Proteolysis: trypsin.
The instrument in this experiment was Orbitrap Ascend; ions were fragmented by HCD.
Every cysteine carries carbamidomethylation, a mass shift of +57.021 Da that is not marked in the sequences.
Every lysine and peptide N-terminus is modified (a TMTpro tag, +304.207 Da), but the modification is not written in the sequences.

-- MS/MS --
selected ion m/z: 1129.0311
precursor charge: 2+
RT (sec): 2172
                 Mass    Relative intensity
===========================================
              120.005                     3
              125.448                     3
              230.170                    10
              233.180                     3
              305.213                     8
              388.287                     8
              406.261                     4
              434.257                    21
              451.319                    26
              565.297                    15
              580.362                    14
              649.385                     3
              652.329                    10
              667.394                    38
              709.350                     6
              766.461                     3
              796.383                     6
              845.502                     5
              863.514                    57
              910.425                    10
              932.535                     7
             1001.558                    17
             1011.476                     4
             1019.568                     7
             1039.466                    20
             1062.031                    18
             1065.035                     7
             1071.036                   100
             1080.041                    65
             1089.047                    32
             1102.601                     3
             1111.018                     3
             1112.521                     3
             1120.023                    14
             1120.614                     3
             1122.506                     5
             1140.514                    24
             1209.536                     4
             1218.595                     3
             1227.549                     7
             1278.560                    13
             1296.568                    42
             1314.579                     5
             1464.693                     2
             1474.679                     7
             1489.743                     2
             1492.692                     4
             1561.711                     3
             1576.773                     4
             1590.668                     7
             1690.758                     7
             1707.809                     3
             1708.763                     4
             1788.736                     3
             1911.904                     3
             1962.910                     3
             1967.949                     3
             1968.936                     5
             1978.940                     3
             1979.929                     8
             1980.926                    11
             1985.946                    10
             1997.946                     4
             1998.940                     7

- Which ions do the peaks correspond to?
  451.319 y1 +K, 580.362 y2 +E, 667.394 y3 +S, 766.461 y4 +V, 863.514 y5 +P, 1218.595 y8 +TSS[Phospho], 434.257 b1 +E, 565.297 b2 +M, 652.329 b3 +S, 709.350 b4 +G, 796.383 b5 +S, 910.425 b6 +N, 1039.466 b7 +E, 1140.514 b8 +T, 1227.549 b9 +S, 1590.668 b12 +S[Phospho]PV, 649.385 y3-H2O, 845.502 y5-H2O, 932.535 y6-H3PO4, 1019.568 y7-H3PO4, 1120.614 y8-H3PO4, 1122.506 b8-H2O, 1209.536 b9-H2O, 1296.568 b10-H3PO4, 1492.692 b12-H3PO4, 1708.763 b14-H3PO4, 1788.736 b14-H2O, 406.261 a1, 1011.476 a7, 1112.521 a8, 1080.041 p-H3PO4^2, 1120.023 p-H2O^2, 305.213 whole tag

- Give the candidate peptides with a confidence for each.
  EMSGSNETSS[Phospho]PVSEK
P(correct): 0.99